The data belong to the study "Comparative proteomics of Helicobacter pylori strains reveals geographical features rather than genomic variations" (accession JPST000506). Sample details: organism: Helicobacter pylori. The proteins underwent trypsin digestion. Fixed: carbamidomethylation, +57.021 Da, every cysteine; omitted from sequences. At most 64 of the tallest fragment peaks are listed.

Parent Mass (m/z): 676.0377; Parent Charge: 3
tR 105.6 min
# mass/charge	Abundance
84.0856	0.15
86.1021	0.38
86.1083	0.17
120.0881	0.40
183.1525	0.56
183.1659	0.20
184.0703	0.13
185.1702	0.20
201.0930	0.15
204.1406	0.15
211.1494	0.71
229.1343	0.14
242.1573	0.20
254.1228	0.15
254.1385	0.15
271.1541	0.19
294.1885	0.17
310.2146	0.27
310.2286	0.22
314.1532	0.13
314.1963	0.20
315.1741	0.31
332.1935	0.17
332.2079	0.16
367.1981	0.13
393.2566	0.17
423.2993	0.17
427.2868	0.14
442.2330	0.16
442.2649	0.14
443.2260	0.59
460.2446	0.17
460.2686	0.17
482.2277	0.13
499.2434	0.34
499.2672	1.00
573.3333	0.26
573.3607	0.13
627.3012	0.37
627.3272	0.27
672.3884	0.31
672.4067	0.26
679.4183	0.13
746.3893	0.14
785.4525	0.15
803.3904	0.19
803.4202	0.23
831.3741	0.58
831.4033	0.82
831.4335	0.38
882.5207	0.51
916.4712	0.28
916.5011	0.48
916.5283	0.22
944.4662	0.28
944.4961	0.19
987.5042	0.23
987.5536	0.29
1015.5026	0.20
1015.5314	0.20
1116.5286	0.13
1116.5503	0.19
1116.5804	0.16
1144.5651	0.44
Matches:
1) NRLDQFGLAEPIVIQQGK (prob. 99%)
Mods: none
Molecular formula: C90H148N26O27
Monoisotopic mass: 2025.1007 Da
Precursor mass error: -4.7 ppm
Explained intensity: 45%
Protein match: Protein translocase subunit SecD (secD, A0ABD7CE38)
Species: Helicobacter pylori
Observed mass: 2025.091 Da
Interpreted peaks: 204.1406 = y2, 254.1228 = b2-NH3, 271.1541 = b2, 310.2146 = internal PIV, 314.1532 = b5(2+), 315.1741 = y3-NH3, 332.1935 = y3, 367.1981 = b3-NH3, 393.2566 = y7(2+), 423.2993 = internal PIVI, 443.2260 = y4-NH3, 460.2446 = y4, 482.2277 = b4-NH3, 499.2672 = b4, 573.3333 = y5, 627.3272 = b5, 672.4067 = y6, 679.4183 = internal PIVIQQ, 803.4202 = a7, 831.4033 = b7, 882.5207 = y8, 916.5011 = a8, 944.4961 = b8, 1015.5314 = b9, 1116.5804 = a10, 1144.5651 = b10